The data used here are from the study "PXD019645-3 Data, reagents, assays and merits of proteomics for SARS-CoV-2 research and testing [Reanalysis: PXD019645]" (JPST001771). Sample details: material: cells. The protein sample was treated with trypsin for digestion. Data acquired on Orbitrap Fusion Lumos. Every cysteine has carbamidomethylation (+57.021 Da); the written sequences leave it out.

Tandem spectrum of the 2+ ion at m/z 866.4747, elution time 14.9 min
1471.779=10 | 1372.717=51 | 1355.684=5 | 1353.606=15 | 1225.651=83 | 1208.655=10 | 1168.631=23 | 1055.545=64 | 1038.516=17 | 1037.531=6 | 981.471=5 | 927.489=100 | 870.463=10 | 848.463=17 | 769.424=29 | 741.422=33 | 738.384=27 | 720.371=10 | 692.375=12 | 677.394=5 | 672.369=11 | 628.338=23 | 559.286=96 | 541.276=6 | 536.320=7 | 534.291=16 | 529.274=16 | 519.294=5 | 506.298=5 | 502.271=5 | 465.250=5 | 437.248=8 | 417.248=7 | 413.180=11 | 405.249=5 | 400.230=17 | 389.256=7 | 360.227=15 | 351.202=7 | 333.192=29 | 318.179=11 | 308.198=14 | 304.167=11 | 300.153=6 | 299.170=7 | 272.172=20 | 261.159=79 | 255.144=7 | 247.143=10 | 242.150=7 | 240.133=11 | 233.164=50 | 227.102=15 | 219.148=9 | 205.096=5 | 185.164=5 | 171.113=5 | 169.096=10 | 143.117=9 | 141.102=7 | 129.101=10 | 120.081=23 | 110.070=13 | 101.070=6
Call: LFVFGLQGEIVEQPR [0.99]
Precursor error: -0.4 ppm
Bond coverage: 12 of 14
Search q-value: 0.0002
Neutral mass: 1730.935 Da
Order not fixed by the main ion series: L1-F2, P14-R15
Assignments: y_2 +PR (272.172), y_3 +Q (400.230), y_4 +E (529.274), y_5 +V (628.338), y_6 +I (741.422), y_7 +E (870.463), y_8 +G (927.489), y_9 +Q (1055.545), y_10 +L (1168.631), y_11 +G (1225.651), y_12 +F (1372.717), y_13 +V (1471.779), b_2 +LF (261.159), b_3 +V (360.227), b_6 +FGL (677.394), y_2-NH3 (255.144), y_9-H2O (1037.531), y_9-NH3 (1038.516), y_12-NH3 (1355.684), a_2 (233.164), int(GL-CO) (143.117), int(GL) (171.113), int(FG) (205.096), int(FV-CO) (219.148), int(LQ) (242.150), int(FV) (247.143), int(GLQ) (299.170), int(GEI) (300.153), int(VFG) (304.167), int(FGL) (318.179), int(VFGL) (417.248), imm. Q (101.070), imm. F (120.081)